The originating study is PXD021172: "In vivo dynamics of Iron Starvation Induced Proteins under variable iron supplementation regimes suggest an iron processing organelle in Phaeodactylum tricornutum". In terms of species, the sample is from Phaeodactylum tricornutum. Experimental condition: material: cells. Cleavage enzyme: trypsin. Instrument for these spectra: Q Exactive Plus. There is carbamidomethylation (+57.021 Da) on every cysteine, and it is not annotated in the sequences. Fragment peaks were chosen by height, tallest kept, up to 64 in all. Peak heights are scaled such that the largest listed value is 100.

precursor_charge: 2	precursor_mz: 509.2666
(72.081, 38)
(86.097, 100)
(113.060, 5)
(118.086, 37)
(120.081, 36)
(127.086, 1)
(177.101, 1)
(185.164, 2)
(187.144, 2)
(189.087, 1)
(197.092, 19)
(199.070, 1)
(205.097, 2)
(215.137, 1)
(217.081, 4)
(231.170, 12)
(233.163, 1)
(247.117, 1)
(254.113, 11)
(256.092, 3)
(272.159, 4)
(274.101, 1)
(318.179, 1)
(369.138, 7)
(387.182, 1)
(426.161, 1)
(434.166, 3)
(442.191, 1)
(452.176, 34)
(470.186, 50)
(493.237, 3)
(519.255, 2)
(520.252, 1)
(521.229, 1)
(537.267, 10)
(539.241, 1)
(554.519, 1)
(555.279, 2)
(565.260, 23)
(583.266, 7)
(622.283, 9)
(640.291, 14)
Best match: VN(-17.03)GDTLGFLV - 75%
Marked peaks: {"imm V": 72.08, "imm L/I": 86.10, "y1": 118.09, "imm F": 120.08, "int(GF-CO)": 177.10, "int(TL-CO)": 187.14, "int(DT-CO)": 189.09, "b2": 197.09, "int(DT-H2O)": 199.07, "int(GF)": 205.10, "int(TL)": 215.14, "int(DT)": 217.08, "y2": 231.17, "b3": 254.11, "int(GDT-H2O)": 256.09, "int(TLG)": 272.16, "int(GDT)": 274.10, "int(LGF)": 318.18, "b4": 369.14, "a5": 442.19, "b5-H2O": 452.18, "b5": 470.19, "a6": 555.28, "b6-H2O": 565.26, "b6": 583.27, "b7-H2O": 622.28, "b7": 640.29}